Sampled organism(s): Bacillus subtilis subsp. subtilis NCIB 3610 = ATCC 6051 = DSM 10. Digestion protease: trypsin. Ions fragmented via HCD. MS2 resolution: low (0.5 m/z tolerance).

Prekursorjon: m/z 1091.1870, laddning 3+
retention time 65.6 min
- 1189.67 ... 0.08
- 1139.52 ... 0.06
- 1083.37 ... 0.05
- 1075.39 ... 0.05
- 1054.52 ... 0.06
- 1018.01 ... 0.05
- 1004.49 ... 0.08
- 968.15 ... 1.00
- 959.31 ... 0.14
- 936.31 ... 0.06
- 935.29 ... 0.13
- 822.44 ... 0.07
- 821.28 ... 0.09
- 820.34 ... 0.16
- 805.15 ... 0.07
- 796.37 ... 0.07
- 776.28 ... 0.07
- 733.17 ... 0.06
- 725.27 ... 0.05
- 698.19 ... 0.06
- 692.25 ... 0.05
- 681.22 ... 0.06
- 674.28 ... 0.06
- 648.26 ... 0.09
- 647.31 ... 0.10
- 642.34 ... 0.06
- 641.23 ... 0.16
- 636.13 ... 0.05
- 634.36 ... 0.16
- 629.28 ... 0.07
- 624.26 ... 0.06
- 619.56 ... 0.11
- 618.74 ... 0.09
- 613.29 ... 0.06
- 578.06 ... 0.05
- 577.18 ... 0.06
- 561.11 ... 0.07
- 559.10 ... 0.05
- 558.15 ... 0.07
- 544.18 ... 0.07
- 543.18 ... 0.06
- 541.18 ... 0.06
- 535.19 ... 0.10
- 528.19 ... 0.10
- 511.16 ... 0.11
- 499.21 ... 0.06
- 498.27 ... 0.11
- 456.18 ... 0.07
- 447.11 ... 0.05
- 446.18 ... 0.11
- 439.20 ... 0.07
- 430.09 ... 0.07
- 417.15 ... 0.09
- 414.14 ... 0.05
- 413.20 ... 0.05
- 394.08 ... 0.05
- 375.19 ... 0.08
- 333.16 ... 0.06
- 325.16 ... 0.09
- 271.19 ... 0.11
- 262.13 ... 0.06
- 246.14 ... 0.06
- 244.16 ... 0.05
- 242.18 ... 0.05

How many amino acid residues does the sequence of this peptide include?
32 residues.

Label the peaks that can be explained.
262.13 (y2) | 577.18 (y5) | 634.36 (y6) | 820.34 (y8) | 1139.52 (y11) | 618.74 (y12++) | 647.31 (y13++) | 796.37 (y16++) | 246.14 (b2) | 561.11 (b5) | 692.25 (b6) | 805.15 (b7) | 244.16 (y2-H2O) | 543.18 (b5-H2O) | 544.18 (b5-NH3) | 674.28 (b6-H2O) | 375.19 (y3 or b3) | 446.18 (y4 or b4) | 935.29 (y9 or b8-NH3) | 821.28 (y8 isotope)

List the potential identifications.
MNEADMLFSVTVPGSTANLGPGFDSVGMALSR
How sure: 98%

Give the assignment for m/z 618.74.
Identity of m/z 618.74: y12++ - the last 12 residues (PGFDSVGMALSR), charge 2+.

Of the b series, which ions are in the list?
b2, b5, b6 and b7.

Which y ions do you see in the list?
y2, y5, y6, y8, y11, y12, y13 and y16.